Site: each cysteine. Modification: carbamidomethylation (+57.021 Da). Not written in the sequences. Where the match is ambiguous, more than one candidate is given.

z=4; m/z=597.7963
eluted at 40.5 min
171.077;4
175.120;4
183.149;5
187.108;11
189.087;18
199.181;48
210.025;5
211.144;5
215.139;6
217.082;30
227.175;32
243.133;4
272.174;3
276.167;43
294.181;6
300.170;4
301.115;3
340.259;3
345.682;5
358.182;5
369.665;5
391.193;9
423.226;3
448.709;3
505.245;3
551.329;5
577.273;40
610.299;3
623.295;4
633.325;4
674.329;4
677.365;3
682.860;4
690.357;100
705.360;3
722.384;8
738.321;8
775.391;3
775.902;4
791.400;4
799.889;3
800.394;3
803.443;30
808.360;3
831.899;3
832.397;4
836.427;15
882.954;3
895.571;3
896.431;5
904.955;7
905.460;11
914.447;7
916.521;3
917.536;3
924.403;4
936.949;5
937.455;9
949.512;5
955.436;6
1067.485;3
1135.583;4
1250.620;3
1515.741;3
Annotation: none
Interpretation: no confident match

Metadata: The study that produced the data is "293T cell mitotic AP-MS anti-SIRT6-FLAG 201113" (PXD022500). The biological source of the sample is Homo sapiens. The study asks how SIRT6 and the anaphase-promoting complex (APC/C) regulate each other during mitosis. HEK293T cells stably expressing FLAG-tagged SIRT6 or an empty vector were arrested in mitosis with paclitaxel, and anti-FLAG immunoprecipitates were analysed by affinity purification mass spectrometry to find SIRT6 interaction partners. Conditions of this sample: strain: HEK293T; material: cells; treatment: paclitaxel (mitotic arrest); time: mitosis; medium: DMEM with 10% fetal bovine serum; extract: anti-FLAG immunoprecipitation, in-gel digest. Proteolysis was carried out with trypsin. Tandem mass spectra were obtained on Q Exactive HF by means of HCD fragmentation.